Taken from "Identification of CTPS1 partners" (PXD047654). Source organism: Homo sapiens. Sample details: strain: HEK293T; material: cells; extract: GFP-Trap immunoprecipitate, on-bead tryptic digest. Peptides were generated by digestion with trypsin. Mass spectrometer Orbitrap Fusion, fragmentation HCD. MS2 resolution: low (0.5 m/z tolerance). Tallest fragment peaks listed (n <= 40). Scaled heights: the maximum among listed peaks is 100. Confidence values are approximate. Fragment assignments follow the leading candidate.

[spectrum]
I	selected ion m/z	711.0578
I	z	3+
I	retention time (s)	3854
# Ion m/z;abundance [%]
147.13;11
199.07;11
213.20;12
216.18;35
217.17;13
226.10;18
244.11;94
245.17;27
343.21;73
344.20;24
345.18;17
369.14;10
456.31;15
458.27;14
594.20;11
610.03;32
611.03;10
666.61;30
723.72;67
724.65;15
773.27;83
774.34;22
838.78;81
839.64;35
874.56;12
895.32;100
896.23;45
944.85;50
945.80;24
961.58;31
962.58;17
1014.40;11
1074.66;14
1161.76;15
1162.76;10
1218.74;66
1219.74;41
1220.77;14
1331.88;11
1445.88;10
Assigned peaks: 895.32 is y18 2+; 244.11 is b2; 773.27 is y16 2+; 838.78 is y17 2+; 343.21 is b3; 723.72 is y15 2+; 1218.74 is y13; 944.85 is y19 2+; 1219.74 is y13 isotope; 216.18 is a2; 610.03 is y13 2+; 961.58 is y10; 666.61 is y14 2+; 226.10 is b2-H2O; 962.58 is y10 isotope; 1161.76 is y12; 456.31 is b4; 1074.66 is y11; 874.56 is y9; 1331.88 is y14; 147.13 is y1; 1445.88 is y15; 1162.76 is y12 isotope
Best hit: NEVLMVNIGSLSTGGRVSAVK (prob. 99%)
Formula: C90H159N27O30S; Monoisotopic mass: 2130.1467 Da; Intensity explained: 74%; Observed mass: 2130.152 Da